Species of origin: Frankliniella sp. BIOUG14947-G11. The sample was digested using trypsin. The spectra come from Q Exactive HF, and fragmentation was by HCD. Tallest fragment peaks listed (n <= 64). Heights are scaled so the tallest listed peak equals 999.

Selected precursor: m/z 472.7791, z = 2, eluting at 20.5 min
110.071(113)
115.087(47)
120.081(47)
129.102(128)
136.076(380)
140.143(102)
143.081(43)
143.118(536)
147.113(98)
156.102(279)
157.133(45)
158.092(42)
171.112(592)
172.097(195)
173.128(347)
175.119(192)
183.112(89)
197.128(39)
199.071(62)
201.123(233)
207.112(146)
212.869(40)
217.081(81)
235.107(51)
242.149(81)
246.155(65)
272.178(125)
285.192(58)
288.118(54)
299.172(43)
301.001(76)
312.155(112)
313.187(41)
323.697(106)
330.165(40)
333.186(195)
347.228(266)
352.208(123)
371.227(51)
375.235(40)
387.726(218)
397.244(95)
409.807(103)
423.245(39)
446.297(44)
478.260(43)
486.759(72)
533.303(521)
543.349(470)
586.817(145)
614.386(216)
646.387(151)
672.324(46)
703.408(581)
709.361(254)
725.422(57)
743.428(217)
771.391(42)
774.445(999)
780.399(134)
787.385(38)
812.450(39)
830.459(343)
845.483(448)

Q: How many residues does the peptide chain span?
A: It contains 9 residues.

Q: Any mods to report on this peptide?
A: Yes, this peptide has lactylation on K6.

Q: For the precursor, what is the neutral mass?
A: 943.544 Da, found by subtracting 1.00728 from the m/z and multiplying the difference by 2.

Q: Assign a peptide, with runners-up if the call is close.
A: VAAGIK(+72.02)SAR
Probability correct: 0.90

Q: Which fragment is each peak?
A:
175.119: y1
246.155: y2
333.186: y3
533.303: y4
646.387: y5
323.697: y5++
703.408: y6
352.208: y6++
774.445: y7
387.726: y7++
845.483: y8
423.245: y8++
171.112: b2
242.149: b3
299.172: b4
158.092: y1-NH3
143.118: a2
115.087: internal AA-CO
143.081: internal AA
313.187: internal AAGI
371.227: internal GIK(+72.02)

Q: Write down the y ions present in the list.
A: y1, y2, y3, y4, y5, y6, y7 and y8.

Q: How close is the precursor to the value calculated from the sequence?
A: Expected m/z 472.7798; deviation -1.5 ppm.

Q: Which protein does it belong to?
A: LOW QUALITY PROTEIN: vitellogenin (LOC113214498, A0A6J1T7S5, Frankliniella occidentalis), residues 1403 to 1411.

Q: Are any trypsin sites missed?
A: No site was missed.